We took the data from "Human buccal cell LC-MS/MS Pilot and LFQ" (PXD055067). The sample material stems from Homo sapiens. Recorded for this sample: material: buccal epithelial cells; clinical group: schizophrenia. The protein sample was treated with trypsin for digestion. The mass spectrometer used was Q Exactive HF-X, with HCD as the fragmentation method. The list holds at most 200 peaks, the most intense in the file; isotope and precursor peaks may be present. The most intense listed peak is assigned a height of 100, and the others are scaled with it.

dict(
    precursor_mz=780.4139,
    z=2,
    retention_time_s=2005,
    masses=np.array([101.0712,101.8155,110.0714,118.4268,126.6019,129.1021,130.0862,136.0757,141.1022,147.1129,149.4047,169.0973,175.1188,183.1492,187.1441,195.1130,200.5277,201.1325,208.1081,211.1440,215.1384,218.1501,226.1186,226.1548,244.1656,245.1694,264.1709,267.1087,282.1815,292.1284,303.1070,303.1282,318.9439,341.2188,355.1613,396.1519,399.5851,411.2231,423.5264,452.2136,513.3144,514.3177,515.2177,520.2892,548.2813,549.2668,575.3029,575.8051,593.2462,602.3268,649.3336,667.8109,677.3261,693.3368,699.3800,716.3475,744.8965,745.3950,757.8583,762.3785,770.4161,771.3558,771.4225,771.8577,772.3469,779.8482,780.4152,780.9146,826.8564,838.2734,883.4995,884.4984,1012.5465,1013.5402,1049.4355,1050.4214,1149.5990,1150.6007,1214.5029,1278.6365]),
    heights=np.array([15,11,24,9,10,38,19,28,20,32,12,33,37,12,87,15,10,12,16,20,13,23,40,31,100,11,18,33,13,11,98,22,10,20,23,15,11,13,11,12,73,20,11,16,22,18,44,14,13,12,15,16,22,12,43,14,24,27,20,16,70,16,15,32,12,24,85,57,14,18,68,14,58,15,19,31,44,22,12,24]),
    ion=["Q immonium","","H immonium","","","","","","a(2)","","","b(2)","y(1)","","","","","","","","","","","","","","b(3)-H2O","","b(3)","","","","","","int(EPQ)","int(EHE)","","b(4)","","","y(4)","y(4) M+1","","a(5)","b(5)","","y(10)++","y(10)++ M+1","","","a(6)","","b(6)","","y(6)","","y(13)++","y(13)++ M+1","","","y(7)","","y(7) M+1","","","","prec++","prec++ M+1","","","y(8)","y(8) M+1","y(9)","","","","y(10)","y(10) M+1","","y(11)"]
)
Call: APLEHELAGEPQLR
Confidence in the match: 99%
PTMs: none | Mass error: +1.9 ppm | Intensity explained: 47% | Source protein: Chloride intracellular channel protein 3 (CLIC3, O95833) | Residues: 144-157 | Taxon: Homo sapiens